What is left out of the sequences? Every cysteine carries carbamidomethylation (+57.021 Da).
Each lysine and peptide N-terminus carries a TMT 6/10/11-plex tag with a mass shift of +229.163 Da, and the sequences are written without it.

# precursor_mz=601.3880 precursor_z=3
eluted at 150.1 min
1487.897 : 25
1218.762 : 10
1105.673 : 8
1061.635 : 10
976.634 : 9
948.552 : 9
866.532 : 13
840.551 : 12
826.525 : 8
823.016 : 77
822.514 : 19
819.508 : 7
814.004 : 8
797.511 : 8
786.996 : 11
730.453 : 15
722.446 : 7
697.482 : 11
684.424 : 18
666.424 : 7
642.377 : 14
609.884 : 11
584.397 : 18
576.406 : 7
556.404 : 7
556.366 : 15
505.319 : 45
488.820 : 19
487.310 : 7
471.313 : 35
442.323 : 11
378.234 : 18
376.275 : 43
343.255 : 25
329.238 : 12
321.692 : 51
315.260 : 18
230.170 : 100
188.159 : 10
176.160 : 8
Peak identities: y1 +K at 376.28 | y4 +GWK at 976.63 | y4^2+ at 488.82 | y5 +E at 1105.67 | y6 +L at 1218.76 | y6^2+ at 609.88 | y7^2+ +I at 666.42 | y8^2+ +Q at 730.45 | y8^3+ at 487.31 | b1 +I at 343.26 | b2 +Q at 471.31 | b3 +I at 584.40 | b4 +L at 697.48 | b5 +E at 826.53 | a1 at 315.26 | a3 at 556.40 | whole tag at 230.17
Peptide matches:
- IQILEGWKK: high
Elemental formula: C77[13C]12H147N16[15N]3O19; Monoisotopic mass: 1801.1434 Da; Share of listed intensity explained: 46%; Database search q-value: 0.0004; Protein match: NAD(P)H dehydrogenase [quinone] 1 (NQO1, P15559); Organism: Homo sapiens; Neutral mass: 1801.142 Da; Stretches of unproven order: G6-K8

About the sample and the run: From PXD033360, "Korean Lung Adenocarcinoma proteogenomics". The material is from Homo sapiens. Conditions of this sample: material: lung tissue; clinical group: never-smoker lung adenocarcinoma without EGFR or ALK alteration; extract: tryptic peptides, high-pH reversed-phase fraction, global proteome; fraction: 6. Proteolytic enzyme: trypsin. Instrument: Q Exactive, HCD.